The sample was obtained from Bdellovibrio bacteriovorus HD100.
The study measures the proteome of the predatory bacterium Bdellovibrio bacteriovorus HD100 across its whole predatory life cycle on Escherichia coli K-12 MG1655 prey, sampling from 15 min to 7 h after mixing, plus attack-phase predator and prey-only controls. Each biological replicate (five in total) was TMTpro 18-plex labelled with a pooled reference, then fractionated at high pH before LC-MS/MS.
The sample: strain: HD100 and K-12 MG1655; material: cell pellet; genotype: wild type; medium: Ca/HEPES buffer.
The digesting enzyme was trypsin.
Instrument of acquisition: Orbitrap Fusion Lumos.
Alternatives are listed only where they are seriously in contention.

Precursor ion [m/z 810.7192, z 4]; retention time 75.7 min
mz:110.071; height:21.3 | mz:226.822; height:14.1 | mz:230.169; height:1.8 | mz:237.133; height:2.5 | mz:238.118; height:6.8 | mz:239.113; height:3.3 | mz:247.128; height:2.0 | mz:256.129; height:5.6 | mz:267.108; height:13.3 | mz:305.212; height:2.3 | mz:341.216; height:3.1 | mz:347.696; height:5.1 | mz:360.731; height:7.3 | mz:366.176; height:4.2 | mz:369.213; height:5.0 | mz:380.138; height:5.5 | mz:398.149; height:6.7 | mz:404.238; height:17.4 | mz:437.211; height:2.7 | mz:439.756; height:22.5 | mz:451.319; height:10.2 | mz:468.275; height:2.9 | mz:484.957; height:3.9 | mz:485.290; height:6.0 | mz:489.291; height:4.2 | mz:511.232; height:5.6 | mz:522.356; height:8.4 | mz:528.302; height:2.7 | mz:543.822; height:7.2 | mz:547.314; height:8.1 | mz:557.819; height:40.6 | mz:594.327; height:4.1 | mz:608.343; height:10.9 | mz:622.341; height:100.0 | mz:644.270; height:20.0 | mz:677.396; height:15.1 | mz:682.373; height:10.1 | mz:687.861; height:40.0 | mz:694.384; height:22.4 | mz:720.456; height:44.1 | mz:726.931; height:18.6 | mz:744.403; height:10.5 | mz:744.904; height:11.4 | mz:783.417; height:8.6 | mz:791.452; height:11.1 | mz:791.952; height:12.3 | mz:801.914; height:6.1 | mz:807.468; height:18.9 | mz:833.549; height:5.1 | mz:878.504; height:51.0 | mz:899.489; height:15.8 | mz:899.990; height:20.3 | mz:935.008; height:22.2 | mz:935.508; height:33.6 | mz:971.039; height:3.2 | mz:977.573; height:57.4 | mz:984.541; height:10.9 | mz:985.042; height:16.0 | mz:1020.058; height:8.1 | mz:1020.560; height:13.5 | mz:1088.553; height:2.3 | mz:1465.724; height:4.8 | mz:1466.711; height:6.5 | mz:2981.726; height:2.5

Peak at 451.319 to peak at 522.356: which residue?
Spacing 71.037 -> alanine (A), residue mass 71.037.

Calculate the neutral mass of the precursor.
3238.848 Da, the result of (m/z minus 1.00728) times 4.

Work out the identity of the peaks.
305.212  tag ion
360.731  y4++
451.319  y1
522.356  y2
677.396  b7++
720.456  y4
726.931  b8++
791.452  b9++
791.952  b9++ iso1
899.489  b11++
899.990  b11++ iso1
935.008  b12++
935.508  b12++ iso1
984.541  b13++
985.042  b13++ iso1
1020.058  b14++
1020.560  b14++ iso1

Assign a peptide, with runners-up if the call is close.
[+304.2071]-K[+304.2071]TSGEELVETDAVAPSAILPTAK[+304.2071] (prob. 99%)

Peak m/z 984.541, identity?
At m/z 984.541: b13++, corresponding to the first 13 residues (KTSGEELVETDAV), charge 2+.

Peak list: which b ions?
b7, b8, b9, b11, b12, b13 and b14.